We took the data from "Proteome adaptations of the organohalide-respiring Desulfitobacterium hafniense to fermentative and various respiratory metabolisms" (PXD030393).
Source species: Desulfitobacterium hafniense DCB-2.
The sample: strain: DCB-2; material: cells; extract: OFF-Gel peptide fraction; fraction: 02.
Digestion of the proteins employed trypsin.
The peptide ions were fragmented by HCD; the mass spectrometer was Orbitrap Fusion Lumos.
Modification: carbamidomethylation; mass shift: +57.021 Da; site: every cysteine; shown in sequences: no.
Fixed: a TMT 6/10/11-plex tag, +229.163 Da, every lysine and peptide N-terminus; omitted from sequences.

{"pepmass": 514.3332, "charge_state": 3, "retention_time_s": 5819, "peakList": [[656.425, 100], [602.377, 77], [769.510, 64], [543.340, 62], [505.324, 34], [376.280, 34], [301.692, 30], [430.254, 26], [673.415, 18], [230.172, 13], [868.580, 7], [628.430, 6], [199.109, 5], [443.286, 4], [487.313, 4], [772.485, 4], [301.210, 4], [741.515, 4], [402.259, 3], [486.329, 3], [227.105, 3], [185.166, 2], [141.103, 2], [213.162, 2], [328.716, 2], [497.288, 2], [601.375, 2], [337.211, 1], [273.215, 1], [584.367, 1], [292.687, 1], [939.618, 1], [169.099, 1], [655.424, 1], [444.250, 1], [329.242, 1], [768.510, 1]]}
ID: AEIILVAPEK (confident)
Chemical formula: C66[13C]8H127N13[15N]2O19 | Error: +8.8 ppm | From protein: Valine--tRNA ligase (valS, B8FVG4) | Organism: Desulfitobacterium hafniense | Stretches of unproven order: none
Interpreted peaks:
141.103	AP-28 internal
169.099	AP internal
185.166	LV-28 internal
199.109	PE-28 internal
213.162	LV internal
227.105	PE internal
230.172	intact tag
273.215	a1
292.687	y3-18^2
301.210	b1
301.692	y3^2
337.211	y4^2
376.280	y1
402.259	a2
430.254	b2
443.286	y6^2
487.313	y2-18
505.324	y2
543.340	b3
584.367	y3-18
602.377	y3
628.430	a4
656.425	b4
673.415	y4
741.515	a5
769.510	b5
772.485	y5
868.580	b6
939.618	b7